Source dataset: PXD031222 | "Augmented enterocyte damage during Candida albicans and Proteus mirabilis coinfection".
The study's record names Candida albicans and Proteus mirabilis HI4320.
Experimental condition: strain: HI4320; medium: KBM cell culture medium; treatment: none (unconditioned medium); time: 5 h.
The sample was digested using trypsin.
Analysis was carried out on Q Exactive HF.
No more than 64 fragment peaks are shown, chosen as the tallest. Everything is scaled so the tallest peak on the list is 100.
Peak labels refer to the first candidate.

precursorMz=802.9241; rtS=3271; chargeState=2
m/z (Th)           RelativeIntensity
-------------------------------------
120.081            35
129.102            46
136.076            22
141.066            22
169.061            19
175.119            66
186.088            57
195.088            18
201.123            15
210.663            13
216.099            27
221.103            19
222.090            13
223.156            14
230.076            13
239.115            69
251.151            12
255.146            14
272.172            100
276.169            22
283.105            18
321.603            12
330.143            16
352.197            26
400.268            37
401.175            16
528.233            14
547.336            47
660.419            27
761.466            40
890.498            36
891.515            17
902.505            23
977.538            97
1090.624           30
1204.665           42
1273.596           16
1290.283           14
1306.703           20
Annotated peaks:
mz,ion
175.119,y1
272.172,y2
400.268,y3
547.336,y4
660.419,y5
761.466,y6
890.498,y7
977.538,y8
1090.624,y9
1204.665,y10
186.088,b2
401.175,b4
255.146,y2-NH3
169.061,b2-NH3
283.105,b3-NH3
201.123,LS internal
216.099,NT internal
276.169,FK internal
330.143,NNT internal
120.081,imm. F
Putative peptide: ANNTNLSETLFKPR
Match confidence: 0.99
Close rivals: nothing close
Modifications: none; Precursor error: +1.1 ppm; Cleavages seen: 11 of 13; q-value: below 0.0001; Source protein: Esterase (yafA, B4EUU8); Protein's organism: Proteus mirabilis; Residues whose order the peaks leave open: A1-N2, N3-T4